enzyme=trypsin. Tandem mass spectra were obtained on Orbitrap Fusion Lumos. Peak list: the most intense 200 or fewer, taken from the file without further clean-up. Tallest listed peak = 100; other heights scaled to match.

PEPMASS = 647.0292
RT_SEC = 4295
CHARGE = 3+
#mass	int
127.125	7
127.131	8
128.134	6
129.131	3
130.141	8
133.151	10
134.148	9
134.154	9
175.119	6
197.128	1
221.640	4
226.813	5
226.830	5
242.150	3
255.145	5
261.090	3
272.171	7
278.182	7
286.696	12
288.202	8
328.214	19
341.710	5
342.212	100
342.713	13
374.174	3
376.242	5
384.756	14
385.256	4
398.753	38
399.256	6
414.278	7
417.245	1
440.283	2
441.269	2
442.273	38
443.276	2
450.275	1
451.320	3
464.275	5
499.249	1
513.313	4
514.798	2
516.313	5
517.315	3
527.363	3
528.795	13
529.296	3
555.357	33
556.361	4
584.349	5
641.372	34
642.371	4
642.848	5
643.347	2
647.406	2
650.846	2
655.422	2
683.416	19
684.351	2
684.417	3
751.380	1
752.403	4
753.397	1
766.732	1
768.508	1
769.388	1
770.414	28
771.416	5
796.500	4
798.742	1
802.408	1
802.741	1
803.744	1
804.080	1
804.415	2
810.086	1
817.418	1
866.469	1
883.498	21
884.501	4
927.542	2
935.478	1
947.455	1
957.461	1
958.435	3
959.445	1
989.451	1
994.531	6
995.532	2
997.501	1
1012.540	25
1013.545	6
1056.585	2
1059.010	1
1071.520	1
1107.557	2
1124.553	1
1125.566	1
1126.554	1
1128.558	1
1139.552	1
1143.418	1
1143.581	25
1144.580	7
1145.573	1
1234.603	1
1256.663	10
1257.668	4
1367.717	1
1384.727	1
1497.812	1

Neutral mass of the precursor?
1938.066 Da; that is (m/z − 1.00728) times 3.

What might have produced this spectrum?
[TMTpro]-HLQIMELEGAQLPR
Reliability: near certain
Competing matches: n/a

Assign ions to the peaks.
127.125 (reporter) | 127.131 (reporter) | 128.134 (reporter) | 129.131 (reporter) | 130.141 (reporter) | 133.151 (reporter) | 134.148 (reporter) | 134.154 (reporter) | 175.119 (y1) | 221.640 (b1++) | 242.150 (internal LQ) | 255.145 (y2-NH3) | 261.090 (internal ME) | 272.171 (y2) | 278.182 (b2++) | 342.212 (b3++) | 342.713 (b3++ isotope) | 374.174 (internal IME) | 398.753 (b4++) | 399.256 (b4++ isotope) | 414.278 (a1) | 442.273 (b1) | 443.276 (b1 isotope) | 464.275 (b5++) | 513.313 (y4) | 527.363 (a2) | 528.795 (b6++) | 529.296 (b6++ isotope) | 555.357 (b2) | 556.361 (b2 isotope) | 584.349 (y5) | 641.372 (y6) | 642.371 (y6 isotope) | 655.422 (a3) | 683.416 (b3) | 684.351 (y12-NH3++) | 684.417 (b3 isotope) | 752.403 (y7-H2O) | 768.508 (a4) | 770.414 (y7) | 771.416 (y7 isotope) | 796.500 (b4) | 866.469 (y8-NH3) | 883.498 (y8) | 884.501 (y8 isotope) | 927.542 (b5) | 994.531 (y9-H2O) | 995.532 (y9-H2O isotope) | 1012.540 (y9) | 1013.545 (y9 isotope) | 1056.585 (b6) | 1125.566 (y10-H2O) | 1126.554 (y10-NH3) | 1143.581 (y10) | 1144.580 (y10 isotope) | 1256.663 (y11) | 1257.668 (y11 isotope) | 1384.727 (y12) | 1497.812 (y13)

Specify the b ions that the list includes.
b1, b2, b3, b4, b5 and b6.

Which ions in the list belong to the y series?
y1, y2, y4, y5, y6, y7, y8, y9, y10, y11, y12 and y13.

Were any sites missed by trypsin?
No, none.

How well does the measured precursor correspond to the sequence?
Compared with the calculated m/z (647.0300), the error amounts to -1.2 ppm.